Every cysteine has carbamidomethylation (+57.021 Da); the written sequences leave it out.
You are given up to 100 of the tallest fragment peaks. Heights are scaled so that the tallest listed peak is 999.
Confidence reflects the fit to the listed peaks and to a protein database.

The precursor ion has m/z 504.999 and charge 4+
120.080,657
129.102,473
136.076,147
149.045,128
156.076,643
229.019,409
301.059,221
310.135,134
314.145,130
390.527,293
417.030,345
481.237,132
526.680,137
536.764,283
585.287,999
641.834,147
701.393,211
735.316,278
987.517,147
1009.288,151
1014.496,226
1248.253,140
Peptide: KACGNFGIPCELRVTSAH, fairly high, 90%
Molecular formula: C85H137N27O26S2
Matched intensity: 53%
Backbone bonds with an ion: 5 of 17
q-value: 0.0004
Source protein: Bifunctional phosphoribosylaminoimidazole carboxylase/phosphoribosylaminoimidazole succinocarboxamide synthetase (PAICS, P22234)
Order taken from the database: K1-G7, C10-T15, S16-A17
Fragment ions:
- F immonium, 120.080
- y1, 156.076
- y3, 314.145
- y10(3+), 390.527
- y9(2+), 536.764
- y10(2+), 585.287
- y11(2+), 641.834
- b7, 735.316

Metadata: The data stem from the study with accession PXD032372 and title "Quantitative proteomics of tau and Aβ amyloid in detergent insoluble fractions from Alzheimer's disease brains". Sampled organism(s): Homo sapiens. Experimental condition: material: frontal cortex; clinical group: Alzheimer's disease. The proteins had been digested by Lys-N. MS2 spectra: HCD, acquired on Orbitrap Eclipse.